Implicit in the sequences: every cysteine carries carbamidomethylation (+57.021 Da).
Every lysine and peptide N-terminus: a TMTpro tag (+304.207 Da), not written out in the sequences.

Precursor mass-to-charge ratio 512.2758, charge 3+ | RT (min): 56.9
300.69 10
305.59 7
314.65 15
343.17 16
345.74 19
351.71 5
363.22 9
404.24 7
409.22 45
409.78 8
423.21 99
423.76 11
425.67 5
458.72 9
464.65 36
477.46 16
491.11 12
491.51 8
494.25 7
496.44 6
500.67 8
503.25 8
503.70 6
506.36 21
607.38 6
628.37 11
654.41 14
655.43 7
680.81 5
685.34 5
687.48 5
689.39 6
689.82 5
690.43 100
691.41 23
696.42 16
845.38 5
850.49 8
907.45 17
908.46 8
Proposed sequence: VSHGCPSALFR
Conf.: confident
Alternatives: none
Mods: only the fixed ones | Formula: C61[13C]7H108N18[15N]2O18S | Precursor error: +0.6 ppm | Matched intensity: 56% | Cleavages seen: 7 of 10 | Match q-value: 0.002
Peak identities: 506.36 [y4], 690.43 [y6], 345.74 [y6²⁺], 850.49 [y7], 425.67 [y7²⁺], 907.45 [y8], 404.24 [b1], 628.37 [b3], 314.65 [b3²⁺], 685.34 [b4], 845.38 [b5], 423.21 [b5²⁺], 607.38 [b9²⁺], 680.81 [b10²⁺], 691.41 [y6 iso1], 908.46 [y8 iso1]

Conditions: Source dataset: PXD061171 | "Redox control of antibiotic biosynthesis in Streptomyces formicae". The sample comes from Streptomyces formicae. Conditions of this sample: material: whole-cell biomass; medium: SFM agar; time: 5 days growth. Digested with trypsin. Fragmentation by CID; spectra measured on Orbitrap Eclipse. MS2 resolution: low (0.5 m/z tolerance).